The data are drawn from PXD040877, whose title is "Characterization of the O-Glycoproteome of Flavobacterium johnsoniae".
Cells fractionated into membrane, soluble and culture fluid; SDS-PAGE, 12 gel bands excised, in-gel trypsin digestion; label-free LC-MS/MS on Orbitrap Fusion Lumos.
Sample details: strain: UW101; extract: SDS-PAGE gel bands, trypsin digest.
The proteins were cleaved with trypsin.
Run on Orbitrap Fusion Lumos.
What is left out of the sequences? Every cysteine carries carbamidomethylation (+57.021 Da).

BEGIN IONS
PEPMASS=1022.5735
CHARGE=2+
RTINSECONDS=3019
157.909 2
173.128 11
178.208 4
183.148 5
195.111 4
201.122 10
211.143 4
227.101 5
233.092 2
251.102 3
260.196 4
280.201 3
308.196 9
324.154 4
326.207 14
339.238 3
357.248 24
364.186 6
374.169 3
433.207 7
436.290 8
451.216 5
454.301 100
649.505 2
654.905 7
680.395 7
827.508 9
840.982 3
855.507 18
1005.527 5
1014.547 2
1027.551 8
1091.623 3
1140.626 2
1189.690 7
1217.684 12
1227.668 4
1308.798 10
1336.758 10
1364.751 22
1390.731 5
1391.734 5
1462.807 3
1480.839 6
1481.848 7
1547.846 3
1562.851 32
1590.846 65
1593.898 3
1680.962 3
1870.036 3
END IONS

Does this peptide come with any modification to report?
None to report.

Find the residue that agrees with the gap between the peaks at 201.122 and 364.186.
Observed 163.064, residue mass 163.063, matched to tyrosine (Y).

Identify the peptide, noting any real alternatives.
SLYSIGDIRIVFPEPPIK
Estimated confidence: 99%
Lower-ranked matches: none found

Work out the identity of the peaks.
* 173.128 = a2+
* 183.148 = int(PI-CO)
* 195.111 = int(PP)
* 201.122 = b2+
* 211.143 = int(PI)
* 227.101 = int(PE)
* 233.092 = int(YS-H2O)
* 251.102 = int(YS)
* 260.196 = y2+
* 308.196 = int(PPI)
* 324.154 = int(PEP)
* 339.238 = y3-H2O+
* 357.248 = y3+
* 364.186 = b3+
* 374.169 = int(FPE)
* 433.207 = b4-H2O+
* 436.290 = y4-H2O+
* 451.216 = b4+
* 454.301 = y4+
* 654.905 = y11++
* 680.395 = y6+
* 840.982 = y15++
* 1005.527 = b9+
* 1189.690 = a11+
* 1217.684 = b11+
* 1308.798 = y11+
* 1336.758 = a12+
* 1364.751 = b12+
* 1480.839 = y13+
* 1481.848 = y13+ M+1
* 1562.851 = a14+
* 1590.846 = b14+
* 1680.962 = y15+

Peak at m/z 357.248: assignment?
The signal at m/z 357.248 is annotated y3+: the last 3 residues (PIK), charge 1+.

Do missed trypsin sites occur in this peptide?
Total missed: 1 (after R9).

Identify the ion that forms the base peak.
Assignment for m/z 454.301: y4+, i.e. the last 4 residues (PPIK), charge 1+.

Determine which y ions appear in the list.
y2, y3, y4, y6, y11, y13 and y15.